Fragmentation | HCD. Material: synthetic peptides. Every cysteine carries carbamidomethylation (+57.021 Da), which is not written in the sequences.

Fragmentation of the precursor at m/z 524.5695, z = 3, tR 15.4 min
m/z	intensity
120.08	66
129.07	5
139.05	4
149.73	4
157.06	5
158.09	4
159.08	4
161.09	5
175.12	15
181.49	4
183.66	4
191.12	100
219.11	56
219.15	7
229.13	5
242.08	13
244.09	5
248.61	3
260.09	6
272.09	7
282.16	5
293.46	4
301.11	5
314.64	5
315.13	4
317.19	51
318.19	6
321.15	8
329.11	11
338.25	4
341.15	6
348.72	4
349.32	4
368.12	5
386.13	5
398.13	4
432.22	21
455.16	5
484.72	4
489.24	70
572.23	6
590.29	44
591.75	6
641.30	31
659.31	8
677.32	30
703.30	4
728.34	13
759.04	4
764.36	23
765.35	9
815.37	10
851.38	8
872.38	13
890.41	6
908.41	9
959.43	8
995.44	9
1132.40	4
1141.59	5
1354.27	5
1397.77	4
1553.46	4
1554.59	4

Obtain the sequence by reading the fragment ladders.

A precursor at m/z 524.5695 with charge 3+ means a neutral mass of 1570.687 Da.

y ions in order from the C-terminus, measured from water plus a proton (19.018):
y1 175.12: +156.10 = R
y3 317.19: +142.07 = a gap consistent with A + A
y4 432.22: +115.03 = D
y5 489.24: +57.02 = G
y6 590.29: +101.05 = T
y7 677.32: +87.03 = S
y8 764.36: +87.04 = S
y9 851.38: +87.02 = S
y10 908.41: +57.03 = G
y11 995.44: +87.03 = S
Interval from the last y ion to the full peptide (MH+): 576.25 = a gap that this step does not resolve

b-ion series, N-terminus onward, starting at 1.007 (a proton):
b2 219.11: +218.10 = possibly A + F (order not shown)
b3 318.19: +99.08 = V

From b 318.19, y 995.44 and the neutral mass: 259.07 = a gap that this step does not resolve

Partial sequence: <gap 218.10>V<gap 259.07>SGSSSTGD<gap 142.07>R.

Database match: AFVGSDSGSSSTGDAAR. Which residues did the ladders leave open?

Gap 218.10 -> AF (218.106)
Gap 259.07 -> GSD (259.080)
Gap 142.07 -> AA (142.074)
The whole peptide comes to 1570.686 Da, against 1570.687 measured.

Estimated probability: 99%
Peaks accounted for:
- 191.12: a2
- 489.24: y5
- 120.08: Imm-F
- 219.11: b2
- 317.19: y3
- 590.29: y6
- 677.32: y7
- 764.36: y8
- 432.22: y4
- 175.12: y1
- 242.08: GSD-18 internal
- 908.41: y10
- 995.44: y11
- 851.38: y9
- 659.31: y7-18
- 890.41: y10-18
- 260.09: GSD internal
- 318.19: b3
- 244.09: GDA internal
- 229.13: y2-17
- 158.09: y1-17
- 315.13: GDAA internal
- 159.08: TG internal
- 703.30: b8-18